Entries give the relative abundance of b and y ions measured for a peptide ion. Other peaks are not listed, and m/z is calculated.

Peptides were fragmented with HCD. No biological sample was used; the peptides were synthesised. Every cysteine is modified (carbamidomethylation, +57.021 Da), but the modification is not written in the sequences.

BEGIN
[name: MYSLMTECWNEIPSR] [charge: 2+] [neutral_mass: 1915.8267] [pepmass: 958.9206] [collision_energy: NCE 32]
175.12  110 y(1), 262.15  30 y(2), 295.11  220 b(2), 359.20  1000 y(3), 382.14  250 b(3), 472.29  240 y(4), 495.23  30 b(4), 601.33  80 y(5)
715.37  150 y(6), 901.45  170 y(7), 1061.48  330 y(8), 1190.53  260 y(9), 1291.57  610 y(10), 1422.61  390 y(11), 1445.55  20 b(11), 1535.70  90 y(12)
1622.73  180 y(13)
END

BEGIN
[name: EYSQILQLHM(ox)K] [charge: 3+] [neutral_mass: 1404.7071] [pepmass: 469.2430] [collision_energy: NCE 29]
147.11  160 y(1), 272.65  70 y(4)++, 293.11  120 b(2), 294.15  470 y(2), 336.68  150 y(5)++, 393.22  850 y(6)++, 431.21  470 y(3), 449.76  1000 y(7)++
508.20  30 b(4), 513.79  100 y(8)++, 544.29  570 y(4), 557.31  600 y(9)++, 621.29  30 b(5), 630.31  20 b(10)++, 638.84  40 y(10)++, 672.35  630 y(5)
785.43  580 y(6), 898.52  200 y(7)
END

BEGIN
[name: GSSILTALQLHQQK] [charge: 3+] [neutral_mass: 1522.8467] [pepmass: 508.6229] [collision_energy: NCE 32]
145.06  160 b(2), 147.11  330 y(1), 345.18  100 b(4), 403.23  130 y(3), 447.76  280 y(7)++, 483.28  380 y(8)++, 533.80  990 y(9)++, 540.29  430 y(4)
590.35  1000 y(10)++, 653.37  420 y(5), 690.40  100 y(12)++, 781.43  380 y(6), 894.52  220 y(7), 965.55  240 y(8), 1066.60  210 y(9)
END

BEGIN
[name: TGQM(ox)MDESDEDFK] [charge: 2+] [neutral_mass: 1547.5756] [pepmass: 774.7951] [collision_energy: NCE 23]
147.11  217 y(1), 159.08  116 b(2), 287.14  507 b(3), 294.18  710 y(2), 409.21  217 y(3), 434.17  623 b(4), 435.18  87 y(7)++, 538.25  217 y(4)
565.21  319 b(5), 631.73  188 y(10)++, 653.28  217 y(5), 680.24  290 b(6), 695.76  768 y(11)++, 724.27  319 y(12)++, 740.31  609 y(6), 809.28  188 b(7)
869.35  420 y(7), 984.38  1000 y(8), 1011.34  145 b(9), 1115.42  870 y(9), 1140.38  87 b(10), 1255.41  319 b(11), 1262.46  841 y(10), 1402.48  72 b(12)
END

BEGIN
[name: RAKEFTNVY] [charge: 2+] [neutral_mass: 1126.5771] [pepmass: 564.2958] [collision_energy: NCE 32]
182.08  430 y(1), 228.15  80 b(2), 281.15  320 y(2), 316.68  40 b(5)++, 356.24  110 b(3), 367.20  240 b(6)++, 424.22  410 b(7)++, 473.76  610 b(8)++
485.28  230 b(4), 632.35  270 b(5), 733.40  320 b(6), 847.44  1000 b(7), 946.51  150 b(8)
END

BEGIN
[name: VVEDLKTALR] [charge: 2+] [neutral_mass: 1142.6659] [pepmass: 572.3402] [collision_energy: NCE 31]
175.12  160 y(1), 199.14  520 b(2), 328.19  80 b(3), 351.24  80 y(6)++, 359.24  80 y(3), 408.75  160 y(7)++, 443.21  200 b(4), 460.29  360 y(4)
473.27  760 y(8)++, 522.81  760 y(9)++, 556.30  40 b(5), 588.38  400 y(5), 701.47  280 y(6), 816.49  360 y(7), 945.54  1000 y(8), 1044.60  80 y(9)
END

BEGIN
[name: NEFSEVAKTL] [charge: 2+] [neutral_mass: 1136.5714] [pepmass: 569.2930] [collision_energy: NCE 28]
132.10  110 y(1), 233.15  320 y(2), 244.09  1000 b(2), 361.24  340 y(3), 374.22  10 y(7)++, 391.16  500 b(3), 432.28  310 y(4), 447.75  20 y(8)++
453.22  10 b(8)++, 478.19  70 b(4), 503.75  20 b(9)++, 512.27  10 y(9)++, 531.35  250 y(5), 607.24  50 b(5), 660.39  220 y(6), 706.30  60 b(6)
747.42  700 y(7), 777.34  60 b(7), 894.49  970 y(8), 905.44  20 b(8), 1006.48  90 b(9), 1023.54  30 y(9)
END

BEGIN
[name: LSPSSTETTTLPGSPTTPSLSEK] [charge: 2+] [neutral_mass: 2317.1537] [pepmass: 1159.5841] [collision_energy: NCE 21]
363.19  30 y(3), 660.36  130 y(6), 702.33  30 b(7), 761.40  20 y(7), 803.38  30 b(8), 904.43  40 b(9), 959.50  130 y(9), 1005.47  70 b(10)
1046.54  20 y(10), 1059.53  240 y(21)++, 1103.56  30 y(11), 1118.56  420 b(11), 1200.61  1000 y(12), 1313.69  90 y(13), 1359.66  50 b(14), 1414.74  50 y(14)
1515.79  30 y(15), 1616.84  30 y(16), 1658.81  30 b(17)
END